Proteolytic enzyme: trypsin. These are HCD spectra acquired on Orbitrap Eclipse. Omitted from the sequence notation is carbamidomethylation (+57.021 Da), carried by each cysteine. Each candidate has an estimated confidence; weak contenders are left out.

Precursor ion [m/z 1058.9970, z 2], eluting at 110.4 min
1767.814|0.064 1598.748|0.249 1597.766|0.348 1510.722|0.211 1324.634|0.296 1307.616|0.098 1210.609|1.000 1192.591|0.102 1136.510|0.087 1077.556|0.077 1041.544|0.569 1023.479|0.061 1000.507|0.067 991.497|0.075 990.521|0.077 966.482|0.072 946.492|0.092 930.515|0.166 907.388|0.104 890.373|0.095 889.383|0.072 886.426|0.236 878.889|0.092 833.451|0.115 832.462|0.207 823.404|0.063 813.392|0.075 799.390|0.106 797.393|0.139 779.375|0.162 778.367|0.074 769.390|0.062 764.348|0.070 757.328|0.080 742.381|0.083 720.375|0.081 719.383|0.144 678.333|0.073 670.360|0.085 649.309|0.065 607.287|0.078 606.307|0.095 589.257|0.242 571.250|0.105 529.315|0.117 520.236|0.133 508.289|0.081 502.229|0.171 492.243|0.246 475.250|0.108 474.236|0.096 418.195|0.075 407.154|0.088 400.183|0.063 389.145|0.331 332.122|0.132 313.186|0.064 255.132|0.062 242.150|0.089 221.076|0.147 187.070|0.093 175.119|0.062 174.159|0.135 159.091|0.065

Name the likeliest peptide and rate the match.
EGYGLSWNPNLSGHLLSASD, probability 99%

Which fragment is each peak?
159.091 imm(W) | 187.070 b2 | 221.076 y2 | 332.122 b3-H2O | 389.145 b4-H2O | 407.154 b4 | 492.243 a5 | 502.229 b5-H2O | 520.236 b5 | 589.257 b6-H2O | 742.381 y7 | 799.390 y8 | 813.392 b15 2+ | 886.426 y9 | 889.383 b8-H2O | 890.373 b8-NH3 | 907.388 b8 | 1192.591 y12-H2O | 1210.609 y12 | 1307.616 y13-NH3 | 1324.634 y13 | 1510.722 y14 | 1597.766 y15

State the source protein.
Histone-binding protein RBBP4 (I79_006900, G3H937), residues 292 to 311; it is shared, with other genes numbering 3.